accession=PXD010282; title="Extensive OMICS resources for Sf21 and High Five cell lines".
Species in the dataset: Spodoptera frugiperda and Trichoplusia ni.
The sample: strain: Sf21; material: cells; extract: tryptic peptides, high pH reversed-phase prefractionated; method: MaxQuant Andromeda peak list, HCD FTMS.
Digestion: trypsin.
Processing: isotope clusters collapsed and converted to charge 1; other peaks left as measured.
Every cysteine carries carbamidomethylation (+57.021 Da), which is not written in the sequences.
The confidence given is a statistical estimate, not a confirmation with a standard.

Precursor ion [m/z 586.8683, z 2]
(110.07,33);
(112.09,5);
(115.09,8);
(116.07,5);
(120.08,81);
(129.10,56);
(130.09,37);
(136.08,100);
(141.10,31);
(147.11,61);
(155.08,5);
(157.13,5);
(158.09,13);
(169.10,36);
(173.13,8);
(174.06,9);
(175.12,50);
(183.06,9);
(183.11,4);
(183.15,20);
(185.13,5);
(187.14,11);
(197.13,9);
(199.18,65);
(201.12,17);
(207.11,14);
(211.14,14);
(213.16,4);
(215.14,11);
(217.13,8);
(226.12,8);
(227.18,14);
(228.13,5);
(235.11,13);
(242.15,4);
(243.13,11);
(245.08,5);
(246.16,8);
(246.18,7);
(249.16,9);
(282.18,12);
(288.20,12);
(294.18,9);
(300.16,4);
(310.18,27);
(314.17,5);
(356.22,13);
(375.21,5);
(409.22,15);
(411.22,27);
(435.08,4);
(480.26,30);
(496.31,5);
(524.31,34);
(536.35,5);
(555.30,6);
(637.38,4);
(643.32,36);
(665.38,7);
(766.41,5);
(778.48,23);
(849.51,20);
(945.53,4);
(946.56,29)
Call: LIPAIELIYK
Probability correct: 99%
Close rivals: none
Error: +0.3 ppm
Matched intensity: 46%
Cleavages seen: 7 of 9
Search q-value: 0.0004
Precursor neutral mass: 1171.722 Da
Cleavage: one end was not made by the enzyme
Stretches of unproven order: none
What each peak is:
136.08	immonium Y
199.18	a2
147.11	y1
129.10	y1-H2O
130.09	y1-NH3
524.31	internal-PAIEL
946.56	y8
310.18	y2
411.22	internal-PAIE
778.48	y6
849.51	y7
227.18	b2
356.22	internal-IEL
282.18	internal-IPA
665.38	y5
536.35	y4
314.17	internal-AIE